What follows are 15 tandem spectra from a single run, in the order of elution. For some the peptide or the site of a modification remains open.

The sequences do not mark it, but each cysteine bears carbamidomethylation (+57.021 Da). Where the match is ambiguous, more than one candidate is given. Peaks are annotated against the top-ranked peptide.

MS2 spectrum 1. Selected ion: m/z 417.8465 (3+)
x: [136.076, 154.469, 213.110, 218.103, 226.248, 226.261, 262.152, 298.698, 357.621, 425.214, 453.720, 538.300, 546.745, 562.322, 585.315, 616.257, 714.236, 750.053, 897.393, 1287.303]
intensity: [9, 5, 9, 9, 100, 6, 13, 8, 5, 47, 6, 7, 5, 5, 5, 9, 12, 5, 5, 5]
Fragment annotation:
  136.076 imm Y
  213.110 y3 2+
  262.152 y2
  357.621 b6 2+
  425.214 y3
  538.300 y4
  616.257 b6-H3PO4
  714.236 b6
Peptide call: S[+79.9663]KSSEDIYSR (confidence 0.30); or SKS[+79.9663]SEDIYSR (confidence 0.30); or SKSS[+79.9663]EDIYSR (confidence 0.30)
The doubt is over which residue is modified.

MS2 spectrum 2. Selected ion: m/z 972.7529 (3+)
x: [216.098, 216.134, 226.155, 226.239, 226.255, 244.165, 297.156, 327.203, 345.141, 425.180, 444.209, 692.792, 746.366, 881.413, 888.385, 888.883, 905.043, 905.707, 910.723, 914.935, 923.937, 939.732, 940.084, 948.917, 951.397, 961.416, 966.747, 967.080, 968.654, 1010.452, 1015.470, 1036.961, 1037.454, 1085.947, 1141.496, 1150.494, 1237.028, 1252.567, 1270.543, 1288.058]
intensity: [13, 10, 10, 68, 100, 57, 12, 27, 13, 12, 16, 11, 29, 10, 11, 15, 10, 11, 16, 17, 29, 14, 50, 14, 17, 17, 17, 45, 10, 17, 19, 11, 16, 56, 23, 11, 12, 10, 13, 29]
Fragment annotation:
  216.098 SQ internal
  216.134 SK internal
  226.155 y2-H2O
  244.165 y2
  297.156 b3-H2O
  327.203 y3-H3PO4
  345.141 SQE internal
  425.180 y3
  444.209 b4
  692.792 y11 2+
  746.366 b7
  881.413 y7
  888.385 b17 2+
  888.883 b17 2+ M+1
  910.723 y24 3+
  939.732 y25 3+
  951.397 y16 2+
  966.747 prec-H2O 3+
  967.080 prec-NH3 3+
  1010.452 y8
  1015.470 b10
  1036.961 y19-H3PO4 2+
  1037.454 y19-H3PO4 2+ M+1
  1085.947 y19 2+
  1141.496 y9
  1237.028 y22 2+
  1252.567 y23-H3PO4 2+
  1270.543 y10
  1288.058 b24-H3PO4 2+
Peptide call: VSQESSKPGDASEETNEMEAEQKT[+79.9663]PK (confidence 0.90)
Modifications: phosphorylation on T24
Bonds covered: 12 of 25

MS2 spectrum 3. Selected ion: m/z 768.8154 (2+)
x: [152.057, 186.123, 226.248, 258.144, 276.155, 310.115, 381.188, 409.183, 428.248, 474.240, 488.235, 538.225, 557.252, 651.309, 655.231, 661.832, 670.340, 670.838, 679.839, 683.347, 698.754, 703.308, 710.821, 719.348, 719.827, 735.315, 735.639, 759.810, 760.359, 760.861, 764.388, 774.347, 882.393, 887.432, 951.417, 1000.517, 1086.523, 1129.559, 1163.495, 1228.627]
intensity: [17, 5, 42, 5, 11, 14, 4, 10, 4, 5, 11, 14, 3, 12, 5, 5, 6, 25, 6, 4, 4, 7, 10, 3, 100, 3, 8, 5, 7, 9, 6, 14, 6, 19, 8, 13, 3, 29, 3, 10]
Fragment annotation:
  186.123 b2
  258.144 y2-H2O
  276.155 y2
  488.235 y4
  557.252 y5-H3PO4
  655.231 y5
  670.340 y6-H3PO4
  719.827 prec-H3PO4 2+
  759.810 prec-H2O 2+
  882.393 b8
  951.417 b9-H3PO4
  1086.523 y10-H3PO4
  1163.495 b11-H3PO4
Peptide call: KGS[+79.9663]SSEILS[+79.9663]PDEK (confidence 0.65); or KGSS[+79.9663]SEILS[+79.9663]PDEK (confidence 0.15); or KGSSS[+79.9663]EILS[+79.9663]PDEK (confidence 0.15)
The doubt is over which residue is modified.

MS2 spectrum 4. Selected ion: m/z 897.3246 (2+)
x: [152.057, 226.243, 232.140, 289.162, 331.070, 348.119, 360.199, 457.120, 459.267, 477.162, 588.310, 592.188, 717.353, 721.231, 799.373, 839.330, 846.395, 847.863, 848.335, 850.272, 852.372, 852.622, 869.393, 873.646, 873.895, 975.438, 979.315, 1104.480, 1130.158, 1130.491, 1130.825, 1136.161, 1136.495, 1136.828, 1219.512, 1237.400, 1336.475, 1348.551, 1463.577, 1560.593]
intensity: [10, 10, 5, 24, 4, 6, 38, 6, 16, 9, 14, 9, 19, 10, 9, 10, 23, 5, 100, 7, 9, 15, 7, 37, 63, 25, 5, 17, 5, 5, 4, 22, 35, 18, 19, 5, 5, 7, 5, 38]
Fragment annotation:
  232.140 y2
  289.162 y3
  331.070 b2
  348.119 b3-H3PO4
  360.199 y4
  459.267 y5
  477.162 b4-H3PO4
  588.310 y6
  592.188 b5-H3PO4
  717.353 y7
  721.231 b6-H3PO4
  846.395 y8
  848.335 prec-H3PO4 2+
  850.272 b7-H3PO4
  975.438 y9
  979.315 b8-H3PO4
  1104.480 y10
  1219.512 y11
  1237.400 b10-H3PO4
  1336.475 b11-H3PO4
  1348.551 y12
  1463.577 y13
Peptide call: YS[+79.9663]DEDEEEEEVAGGR (confidence 0.99)
Modifications: phosphorylation on S2
Bonds covered: 12 of 14

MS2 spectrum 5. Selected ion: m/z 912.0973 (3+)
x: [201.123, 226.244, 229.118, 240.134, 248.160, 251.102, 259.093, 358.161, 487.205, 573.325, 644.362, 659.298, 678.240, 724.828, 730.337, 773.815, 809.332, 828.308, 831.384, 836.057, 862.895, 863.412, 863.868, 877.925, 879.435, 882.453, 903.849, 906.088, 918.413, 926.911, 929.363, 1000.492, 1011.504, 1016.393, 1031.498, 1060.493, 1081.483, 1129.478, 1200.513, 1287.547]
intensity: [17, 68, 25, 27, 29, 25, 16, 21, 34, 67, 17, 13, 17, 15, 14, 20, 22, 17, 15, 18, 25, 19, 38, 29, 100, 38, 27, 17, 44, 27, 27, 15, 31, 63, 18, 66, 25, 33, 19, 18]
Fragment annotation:
  201.123 a2
  229.118 b2
  240.134 PAA internal
  248.160 y2
  259.093 EE internal
  358.161 b3
  487.205 b4
  573.325 y5
  644.362 y6
  836.057 y23 3+
  877.925 y17-H3PO4 2+
  879.435 prec-H3PO4 3+
  882.453 b8
  906.088 prec-H2O 3+
  926.911 y17 2+
  1000.492 y10-H3PO4
  1011.504 y20-H3PO4 2+
  1060.493 y20 2+
  1081.483 b20 2+
Peptide call: VEEEKPAVPAAEEEKSS[+79.9663]EAAPVETK (confidence 0.55); or VEEEKPAVPAAEEEKS[+79.9663]SEAAPVETK (confidence 0.35)
The doubt is over which residue is modified.

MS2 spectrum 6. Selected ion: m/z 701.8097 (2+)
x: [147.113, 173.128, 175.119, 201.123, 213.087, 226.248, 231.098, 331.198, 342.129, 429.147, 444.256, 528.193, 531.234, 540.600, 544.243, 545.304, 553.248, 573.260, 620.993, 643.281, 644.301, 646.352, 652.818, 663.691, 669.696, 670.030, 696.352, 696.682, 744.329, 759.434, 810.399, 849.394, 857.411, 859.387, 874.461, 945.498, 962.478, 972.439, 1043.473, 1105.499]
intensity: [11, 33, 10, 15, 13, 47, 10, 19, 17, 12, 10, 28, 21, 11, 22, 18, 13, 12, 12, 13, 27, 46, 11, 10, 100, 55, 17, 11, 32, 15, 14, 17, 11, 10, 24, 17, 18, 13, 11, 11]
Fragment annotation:
  175.119 y1
  213.087 b2-H2O
  231.098 b2
  342.129 b3-H2O
  429.147 y3
  444.256 y4-H3PO4
  528.193 b5-H2O
  545.304 y5-H3PO4
  643.281 y5
  646.352 y6-H3PO4
  652.818 prec-H3PO4 2+
  744.329 y6
  759.434 y7-H3PO4
  857.411 y7
  874.461 y8-H3PO4
  945.498 y9-H3PO4
  972.439 y8
  1043.473 y9
Peptide call: ETEADITTLSS[+79.9663]R (confidence 0.50); or ETEADITTLS[+79.9663]SR (confidence 0.45)
The doubt is over which residue is modified.

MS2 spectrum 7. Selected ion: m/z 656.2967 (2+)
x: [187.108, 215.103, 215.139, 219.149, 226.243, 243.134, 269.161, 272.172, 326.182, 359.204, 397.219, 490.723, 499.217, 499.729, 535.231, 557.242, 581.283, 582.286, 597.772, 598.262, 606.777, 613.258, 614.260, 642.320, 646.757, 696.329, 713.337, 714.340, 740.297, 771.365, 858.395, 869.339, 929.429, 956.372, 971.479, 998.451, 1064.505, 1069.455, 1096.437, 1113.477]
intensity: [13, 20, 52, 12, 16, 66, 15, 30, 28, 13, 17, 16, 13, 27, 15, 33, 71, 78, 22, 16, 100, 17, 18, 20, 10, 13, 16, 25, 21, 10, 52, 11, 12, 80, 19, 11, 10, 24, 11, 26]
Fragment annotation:
  215.139 a2
  243.134 b2
  272.172 y2
  359.204 y3
  535.231 y9 2+
  642.320 y6-H3PO4
  740.297 y6
  771.365 y7-H3PO4
  858.395 y8-H3PO4
  869.339 y7
  956.372 y8
  971.479 y9-H3PO4
  1069.455 y9
Peptide call: ELISEDS[+79.9663]VSPR (confidence 0.95)
Modifications: phosphorylation on S7
Bonds covered: 6 of 10

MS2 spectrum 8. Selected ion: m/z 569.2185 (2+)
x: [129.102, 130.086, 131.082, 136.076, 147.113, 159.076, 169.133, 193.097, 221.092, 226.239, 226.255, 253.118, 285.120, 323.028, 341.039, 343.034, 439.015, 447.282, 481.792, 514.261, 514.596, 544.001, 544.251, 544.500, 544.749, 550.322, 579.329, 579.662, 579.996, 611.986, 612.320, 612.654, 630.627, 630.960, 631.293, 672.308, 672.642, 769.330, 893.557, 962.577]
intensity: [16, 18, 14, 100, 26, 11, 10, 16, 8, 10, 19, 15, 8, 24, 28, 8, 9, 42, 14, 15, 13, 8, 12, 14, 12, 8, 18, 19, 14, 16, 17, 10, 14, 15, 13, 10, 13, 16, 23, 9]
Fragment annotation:
  136.076 imm Y
  253.118 y2
Peptide call: SSS[+79.9663]NIGMAGYA (confidence 0.20); or SS[+79.9663]SNIGMAGYA (confidence 0.20); or S[+79.9663]SSNIGMAGYA (confidence 0.15)
The doubt is over which residue is modified.

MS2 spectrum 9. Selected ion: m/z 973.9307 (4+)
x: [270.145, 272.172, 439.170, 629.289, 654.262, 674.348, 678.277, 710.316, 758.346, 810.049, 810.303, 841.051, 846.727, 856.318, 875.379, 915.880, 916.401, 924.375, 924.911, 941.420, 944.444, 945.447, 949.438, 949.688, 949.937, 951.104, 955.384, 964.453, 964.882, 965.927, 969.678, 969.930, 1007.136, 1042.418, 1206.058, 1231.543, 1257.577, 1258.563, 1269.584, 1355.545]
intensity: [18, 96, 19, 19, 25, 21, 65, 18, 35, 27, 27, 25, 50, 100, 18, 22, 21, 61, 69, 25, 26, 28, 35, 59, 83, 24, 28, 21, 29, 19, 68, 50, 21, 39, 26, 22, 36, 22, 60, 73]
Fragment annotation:
  272.172 y2
  439.170 y3
  629.289 y12-H3PO4 2+
  654.262 y5
  678.277 y12 2+
  758.346 y7-H3PO4
  846.727 b22 3+
  856.318 y7
  944.444 y9-H3PO4
  945.447 y9-H3PO4 M+1
  949.438 prec-H3PO4 4+
  949.688 prec-H3PO4 4+ M+1
  949.937 prec-H3PO4 4+ M+2
  951.104 b25 3+
  955.384 y8
  969.678 prec-NH3 4+
  969.930 prec-NH3 4+ M+1
  1042.418 y9
  1231.543 y32 3+
  1257.577 y12-H3PO4
  1269.584 b22 2+
  1355.545 y12
Peptide call: SIANSLKLDEEDEDDDKHLNQQPSESVSDSQS[+79.9663]PR (confidence 0.60)

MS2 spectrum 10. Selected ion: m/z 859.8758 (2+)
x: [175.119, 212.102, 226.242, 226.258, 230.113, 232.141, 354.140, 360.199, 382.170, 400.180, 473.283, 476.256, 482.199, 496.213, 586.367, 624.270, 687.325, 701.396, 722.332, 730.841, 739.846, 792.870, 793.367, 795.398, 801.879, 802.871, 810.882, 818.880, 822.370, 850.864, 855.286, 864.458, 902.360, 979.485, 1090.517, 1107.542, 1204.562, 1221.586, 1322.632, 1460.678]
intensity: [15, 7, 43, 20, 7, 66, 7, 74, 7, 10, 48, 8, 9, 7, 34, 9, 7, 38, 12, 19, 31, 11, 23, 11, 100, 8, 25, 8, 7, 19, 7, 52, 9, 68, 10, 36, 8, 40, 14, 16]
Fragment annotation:
  175.119 y1
  212.102 b3-H2O
  230.113 b3
  232.141 y2
  360.199 y3
  400.180 b5-H3PO4
  473.283 y4
  586.367 y5
  701.396 y6
  739.846 y13-H3PO4 2+
  810.882 prec-H3PO4 2+
  850.864 prec-H2O 2+
  855.286 b8
  864.458 y7
  979.485 y8
  1090.517 y9-NH3
  1107.542 y9
  1204.562 y10-NH3
  1221.586 y10
  1322.632 y11
Peptide call: AASS[+79.9663]TNQDYDLLQGR (confidence 0.80); or AAS[+79.9663]STNQDYDLLQGR (confidence 0.20)
The doubt is over which residue is modified.

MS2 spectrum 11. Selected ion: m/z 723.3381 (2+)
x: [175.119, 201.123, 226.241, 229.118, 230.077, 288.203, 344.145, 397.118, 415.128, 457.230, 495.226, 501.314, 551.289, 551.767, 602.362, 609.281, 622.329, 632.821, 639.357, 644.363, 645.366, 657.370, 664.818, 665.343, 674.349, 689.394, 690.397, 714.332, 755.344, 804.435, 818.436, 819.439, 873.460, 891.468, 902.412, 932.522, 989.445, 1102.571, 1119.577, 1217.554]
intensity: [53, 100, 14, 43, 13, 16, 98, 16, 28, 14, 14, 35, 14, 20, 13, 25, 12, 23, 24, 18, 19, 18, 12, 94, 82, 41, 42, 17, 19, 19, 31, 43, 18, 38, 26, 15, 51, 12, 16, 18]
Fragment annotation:
  175.119 y1
  201.123 a2
  229.118 b2
  344.145 b3
  457.230 b4
  495.226 y8 2+
  501.314 y4
  551.767 y9 2+
  609.281 y10 2+
  657.370 y6-H3PO4
  674.349 prec-H3PO4 2+
  714.332 prec-H2O 2+
  755.344 y6
  804.435 y7-H3PO4
  891.468 y8-H3PO4
  902.412 y7
  989.445 y8
  1119.577 y10-H3PO4
  1217.554 y10
Peptide call: DIDLSFSS[+79.9663]PTKR (confidence 0.85); or DIDLSFS[+79.9663]SPTKR (confidence 0.15)
The doubt is over which residue is modified.
Modifications: phosphorylation on S8
Bonds covered: 7 of 11

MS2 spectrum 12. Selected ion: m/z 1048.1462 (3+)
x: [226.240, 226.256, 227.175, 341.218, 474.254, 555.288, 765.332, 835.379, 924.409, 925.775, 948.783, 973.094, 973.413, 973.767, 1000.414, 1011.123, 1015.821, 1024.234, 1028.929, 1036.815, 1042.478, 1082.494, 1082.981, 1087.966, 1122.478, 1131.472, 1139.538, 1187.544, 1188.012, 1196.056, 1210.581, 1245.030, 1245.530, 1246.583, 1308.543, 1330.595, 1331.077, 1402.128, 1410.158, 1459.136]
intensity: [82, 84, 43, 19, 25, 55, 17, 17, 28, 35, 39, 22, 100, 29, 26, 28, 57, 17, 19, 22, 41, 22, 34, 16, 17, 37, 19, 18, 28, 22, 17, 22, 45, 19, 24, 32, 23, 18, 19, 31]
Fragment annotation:
  227.175 b2
  341.218 b3
  555.288 y5
  1042.478 prec-NH3 3+
  1122.478 y10
  1308.543 y12
Peptide call: LLNGSGLNLSTQPSNHSNGEATDLS[+79.9663]PSSHK (confidence 0.55)

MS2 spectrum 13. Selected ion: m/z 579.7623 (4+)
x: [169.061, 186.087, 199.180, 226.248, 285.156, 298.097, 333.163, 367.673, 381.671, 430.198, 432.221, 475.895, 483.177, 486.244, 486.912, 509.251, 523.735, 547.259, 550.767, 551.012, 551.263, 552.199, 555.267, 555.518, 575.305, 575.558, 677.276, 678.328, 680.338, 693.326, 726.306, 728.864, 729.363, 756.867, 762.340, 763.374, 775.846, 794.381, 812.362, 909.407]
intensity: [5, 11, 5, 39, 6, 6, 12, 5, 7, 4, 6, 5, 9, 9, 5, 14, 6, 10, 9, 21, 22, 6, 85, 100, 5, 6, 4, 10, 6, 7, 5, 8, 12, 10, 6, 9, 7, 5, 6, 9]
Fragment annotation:
  169.061 b2-NH3
  186.087 b2
  381.671 b7-H3PO4 2+
  430.198 b8-H3PO4 2+
  432.221 y4
  483.177 b4
  486.244 y13 3+
  523.735 y9 2+
  555.267 prec-H3PO4 4+
  555.518 prec-H3PO4 4+ M+1
  680.338 y12 2+
  728.864 y13 2+
  729.363 y13 2+ M+1
  762.340 b7-H3PO4
  763.374 b14-H3PO4 2+
  794.381 y7
  812.362 b14 2+
  909.407 y8
Peptide call: GQHCPLS[+79.9663]PSLLHDTNFGNNK (confidence 0.99)
Modifications: phosphorylation on S7
Bonds covered: 9 of 19

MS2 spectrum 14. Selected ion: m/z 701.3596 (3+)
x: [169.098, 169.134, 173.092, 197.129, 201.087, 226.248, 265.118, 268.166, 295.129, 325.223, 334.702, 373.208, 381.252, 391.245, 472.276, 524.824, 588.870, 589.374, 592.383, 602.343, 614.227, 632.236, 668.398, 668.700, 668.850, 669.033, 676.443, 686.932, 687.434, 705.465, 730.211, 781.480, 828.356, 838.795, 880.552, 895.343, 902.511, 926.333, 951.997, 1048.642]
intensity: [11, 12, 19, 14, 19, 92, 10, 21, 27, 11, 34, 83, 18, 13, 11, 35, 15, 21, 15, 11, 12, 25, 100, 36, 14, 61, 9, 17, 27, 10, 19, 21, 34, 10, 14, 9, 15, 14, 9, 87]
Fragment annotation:
  169.098 PA internal
  169.134 PV-CO internal
  173.092 a2
  197.129 PV internal
  201.087 b2
  268.166 PAV internal
  325.223 PVK internal
  334.702 y6 2+
  373.208 y3
  381.252 PAVL internal
  391.245 y7 2+
  472.276 y4
  524.824 y10 2+
  588.870 y11 2+
  589.374 y11 2+ M+1
  592.383 PVKPAV internal
  632.236 b6-H3PO4
  668.398 y6
  668.700 prec-H3PO4 3+
  668.850 b13-H3PO4 2+
  669.033 prec-H3PO4 3+ M+1
  686.932 y13 2+
  687.434 y13 2+ M+1
  730.211 b6
  781.480 y7
  828.356 b8-H3PO4
  880.552 y8
  902.511 y17-H3PO4 2+
  926.333 b8
  1048.642 y10
Peptide call: AES[+79.9663]M[+15.9949]TNPVKPAVLPVVPEK (confidence 0.55); or AESM[+15.9949]T[+79.9663]NPVKPAVLPVVPEK (confidence 0.40)
The doubt is over which residue is modified.

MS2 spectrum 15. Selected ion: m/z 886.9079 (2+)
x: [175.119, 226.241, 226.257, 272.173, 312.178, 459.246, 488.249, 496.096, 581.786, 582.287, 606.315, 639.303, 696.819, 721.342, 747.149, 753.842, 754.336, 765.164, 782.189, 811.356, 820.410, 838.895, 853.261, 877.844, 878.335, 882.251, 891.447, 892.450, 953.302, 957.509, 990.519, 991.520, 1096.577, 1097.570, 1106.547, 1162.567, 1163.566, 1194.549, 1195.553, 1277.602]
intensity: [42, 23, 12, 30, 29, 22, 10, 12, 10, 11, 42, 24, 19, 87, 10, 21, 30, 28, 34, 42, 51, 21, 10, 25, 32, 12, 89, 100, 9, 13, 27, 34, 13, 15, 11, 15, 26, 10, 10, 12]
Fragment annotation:
  175.119 y1
  272.173 y2
  1096.577 y11-H3PO4
  1194.549 y11
  1195.553 y11 M+1
Peptide call: ASFCIAS[+79.9663]PNSTTALPR (confidence 0.55)

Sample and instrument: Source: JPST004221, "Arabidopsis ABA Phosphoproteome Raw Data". Source organism: Arabidopsis thaliana. Sample details: strain: Col-0; genotype: wild type; material: root; treatment: abscisic acid (ABA); dose: 50 µM; time: 0 min; extract: phosphopeptide enrichment (HAMMOC). Digestion was done with trypsin. The instrument in this experiment was Q Exactive; ions were fragmented by HCD.